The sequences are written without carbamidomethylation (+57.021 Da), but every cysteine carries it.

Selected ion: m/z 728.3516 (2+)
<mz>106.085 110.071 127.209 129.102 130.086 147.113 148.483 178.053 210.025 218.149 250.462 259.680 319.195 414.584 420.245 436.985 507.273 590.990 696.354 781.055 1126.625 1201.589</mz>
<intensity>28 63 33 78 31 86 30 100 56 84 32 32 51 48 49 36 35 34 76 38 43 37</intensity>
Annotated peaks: no ion series assigned
Proposed peptides: unidentified
Observed mass: 1454.689 Da

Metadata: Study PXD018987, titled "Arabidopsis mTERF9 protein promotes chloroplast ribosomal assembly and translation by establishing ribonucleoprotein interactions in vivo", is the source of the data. In terms of species, the sample is from Arabidopsis thaliana. Analysis was carried out on Q Exactive.